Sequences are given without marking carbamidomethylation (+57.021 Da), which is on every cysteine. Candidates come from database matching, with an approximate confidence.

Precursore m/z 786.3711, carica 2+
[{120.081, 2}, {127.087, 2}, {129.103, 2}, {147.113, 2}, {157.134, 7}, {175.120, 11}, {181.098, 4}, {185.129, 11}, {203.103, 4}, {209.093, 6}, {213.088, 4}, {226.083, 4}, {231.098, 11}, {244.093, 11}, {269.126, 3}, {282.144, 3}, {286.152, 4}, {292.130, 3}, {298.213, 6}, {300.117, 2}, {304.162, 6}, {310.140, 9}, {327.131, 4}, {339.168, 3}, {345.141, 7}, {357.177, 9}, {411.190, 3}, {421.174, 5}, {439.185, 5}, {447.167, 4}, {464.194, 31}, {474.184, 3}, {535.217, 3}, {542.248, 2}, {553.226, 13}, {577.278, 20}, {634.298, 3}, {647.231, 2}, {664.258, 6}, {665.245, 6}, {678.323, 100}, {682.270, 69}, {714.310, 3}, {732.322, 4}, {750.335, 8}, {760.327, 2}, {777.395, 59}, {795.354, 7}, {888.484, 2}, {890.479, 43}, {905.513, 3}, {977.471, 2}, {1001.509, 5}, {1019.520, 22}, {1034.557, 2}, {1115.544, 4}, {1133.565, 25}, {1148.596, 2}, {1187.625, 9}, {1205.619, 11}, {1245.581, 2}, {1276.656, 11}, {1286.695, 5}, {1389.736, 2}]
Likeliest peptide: [Gln->pyro-Glu]-QPTENELVTLCER (99%)
Calculated mass: 1570.7297 Da | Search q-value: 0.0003 | Protein: Hydroxyacid dehydrogenase (HWQ14_06310, A0A7H8UBS4) | Location: 33-45 | Organism: Enterobacter cloacae | Neutral mass: 1570.728 Da
Fragment assignments:
- 175.120: y1
- 181.098: a2
- 203.103: TE-CO internal
- 209.093: b2
- 213.088: TE-H2O internal
- 226.083: EN-H2O internal
- 231.098: TE internal
- 244.093: EN internal
- 282.144: a3
- 286.152: y2-H2O
- 292.130: b3-H2O
- 304.162: y2
- 310.140: b3
- 327.131: TEN-H2O internal
- 339.168: NEL-H2O internal
- 345.141: TEN internal
- 357.177: NEL internal
- 411.190: a4
- 421.174: b4-H2O
- 439.185: b4
- 447.167: y3-NH3
- 464.194: y3
- 474.184: TENE internal
- 535.217: b5-H2O
- 553.226: b5
- 577.278: y4
- 664.258: b6-H2O
- 665.245: b6-NH3
- 678.323: y5
- 682.270: b6
- 777.395: y6
- 795.354: b7
- 890.479: y7
- 1001.509: y8-H2O
- 1019.520: y8
- 1133.565: y9
- 1245.581: y10-NH3

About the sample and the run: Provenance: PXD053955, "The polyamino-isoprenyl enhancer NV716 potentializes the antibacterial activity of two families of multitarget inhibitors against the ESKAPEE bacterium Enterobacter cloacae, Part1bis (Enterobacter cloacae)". Organism: Enterobacter cloacae. Recorded for this sample: strain: ATCC 23355; material: cell lysate; extract: streptavidin enrichment of click-labelled proteins. Peptides were generated by digestion with trypsin. The instrument was Q Exactive Plus. The software merged each recognised isotope cluster into one peak at charge 1.